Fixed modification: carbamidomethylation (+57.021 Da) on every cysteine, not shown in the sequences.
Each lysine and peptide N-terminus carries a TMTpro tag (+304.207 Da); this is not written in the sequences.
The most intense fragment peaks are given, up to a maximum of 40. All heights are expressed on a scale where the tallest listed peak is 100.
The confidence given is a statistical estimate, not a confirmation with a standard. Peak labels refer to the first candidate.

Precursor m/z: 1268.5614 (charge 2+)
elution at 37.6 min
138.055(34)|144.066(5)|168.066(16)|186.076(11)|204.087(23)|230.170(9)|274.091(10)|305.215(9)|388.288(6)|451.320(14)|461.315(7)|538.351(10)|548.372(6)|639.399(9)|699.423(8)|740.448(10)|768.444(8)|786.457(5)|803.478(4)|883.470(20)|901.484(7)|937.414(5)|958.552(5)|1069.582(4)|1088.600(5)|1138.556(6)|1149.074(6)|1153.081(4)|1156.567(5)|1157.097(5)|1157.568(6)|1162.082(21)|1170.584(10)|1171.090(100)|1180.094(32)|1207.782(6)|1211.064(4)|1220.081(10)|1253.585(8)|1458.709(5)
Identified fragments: 305.215 cleaved tag; 451.320 y1; 461.315 b1; 538.351 y2; 639.399 y3; 699.423 b3; 768.444 b4-H2O; 786.457 b4; 883.470 b5-H2O; 901.484 b5; 1069.582 y7-H3PO4; 1156.567 b8-H3PO4; 1157.568 b8-H3PO4 isotope
Leading candidate: RTHSDAS[Phospho]DDEAFT[Phospho]TSK, 0.65 or RTHS[Phospho]DAS[Phospho]DDEAFTTSK, 0.25
Protein match: Rho GTPase-activating protein 5 (ARHGAP5, Q13017) | Protein positions: 1170-1185 | Species: Homo sapiens | Observed mass: 2535.108 Da

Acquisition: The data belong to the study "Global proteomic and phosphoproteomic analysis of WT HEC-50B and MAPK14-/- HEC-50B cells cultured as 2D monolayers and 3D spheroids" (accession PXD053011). This one is from Homo sapiens. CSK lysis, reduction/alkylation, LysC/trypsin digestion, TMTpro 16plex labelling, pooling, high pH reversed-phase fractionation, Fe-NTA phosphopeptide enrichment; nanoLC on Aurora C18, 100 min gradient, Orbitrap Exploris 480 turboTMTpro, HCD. Recorded for this sample: strain: HEC-50B; material: cells; time: 12 days culture; extract: phosphopeptides (Fe-NTA enrichment); mixed conditions: wild type and MAPK14 knockout, 2D monolayer and 3D spheroid; fraction: 4. Digestion was done with trypsin. Spectra were recorded on Orbitrap Exploris 480 using HCD fragmentation.